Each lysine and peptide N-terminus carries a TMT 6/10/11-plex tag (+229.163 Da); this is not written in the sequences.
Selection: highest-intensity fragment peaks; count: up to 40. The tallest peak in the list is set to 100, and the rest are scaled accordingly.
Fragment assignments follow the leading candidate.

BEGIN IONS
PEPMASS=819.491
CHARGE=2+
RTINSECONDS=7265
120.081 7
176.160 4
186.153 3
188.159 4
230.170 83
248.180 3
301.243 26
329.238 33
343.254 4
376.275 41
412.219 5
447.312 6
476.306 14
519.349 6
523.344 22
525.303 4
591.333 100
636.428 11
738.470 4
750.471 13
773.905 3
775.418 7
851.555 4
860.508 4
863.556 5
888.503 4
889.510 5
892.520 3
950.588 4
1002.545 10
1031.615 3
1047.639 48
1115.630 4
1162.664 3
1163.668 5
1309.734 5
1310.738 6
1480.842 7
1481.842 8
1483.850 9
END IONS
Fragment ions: 591.333: b3, 230.170: cleaved tag, 1047.639: y7, 376.275: y1, 329.238: b1, 301.243: a1, 523.344: y2, 476.306: b2, 750.471: y4, 636.428: y3, 1002.545: b7, 775.418: b5, 120.081: F immonium, 1310.738: y9 isotope, 863.556: y5, 412.219: internal PSLN, 1163.668: y8 isotope, 1309.734: y9, 1115.630: b8, 860.508: a6, 525.303: internal PSLNL, 888.503: b6, 950.588: y6, 1162.664: y8
Peptide matches:
  VFDPSLNLFK: firm
Molecular formula: C73[13C]8H126N14[15N]2O19
Calculated mass: 1636.9594 Da
Explained intensity: 86%
Bond coverage: 9 of 9
Precursor neutral mass: 1636.967 Da
Stretches of unproven order: none

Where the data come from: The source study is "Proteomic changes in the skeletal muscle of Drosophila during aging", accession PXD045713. This one is from Drosophila melanogaster. Proteolysis was carried out with trypsin. Setup: Orbitrap Fusion, HCD.